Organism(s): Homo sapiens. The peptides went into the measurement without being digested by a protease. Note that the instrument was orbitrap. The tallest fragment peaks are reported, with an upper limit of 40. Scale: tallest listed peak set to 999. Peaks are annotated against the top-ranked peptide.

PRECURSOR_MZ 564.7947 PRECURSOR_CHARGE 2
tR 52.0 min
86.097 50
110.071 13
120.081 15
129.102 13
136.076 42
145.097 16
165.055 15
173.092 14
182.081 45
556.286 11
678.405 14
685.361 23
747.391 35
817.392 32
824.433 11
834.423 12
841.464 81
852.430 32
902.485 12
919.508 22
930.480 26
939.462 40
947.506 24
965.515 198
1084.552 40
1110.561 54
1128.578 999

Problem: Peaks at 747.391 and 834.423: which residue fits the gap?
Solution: The gap is 87.032, which matches serine (S), residue mass 87.032.

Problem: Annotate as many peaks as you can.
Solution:
- 1128.578: precursor
- 841.464: y6
- 86.097: immonium L/I
- 182.081: y1
- 136.076: immonium Y
- 939.462: y7-NH3
- 747.391: b6
- 817.392: b7-NH3
- 930.480: b8-NH3
- 947.506: b8
- 685.361: y5
- 919.508: a8
- 145.097: a2
- 120.081: immonium F
- 173.092: b2
- 834.423: b7
- 556.286: precursor-NH3++
- 824.433: y6-NH3

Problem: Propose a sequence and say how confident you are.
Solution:
* ATDRFRSLY (prob. 99%)

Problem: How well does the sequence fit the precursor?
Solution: The theoretical m/z is 564.7935, which gives an error of +2.2 ppm.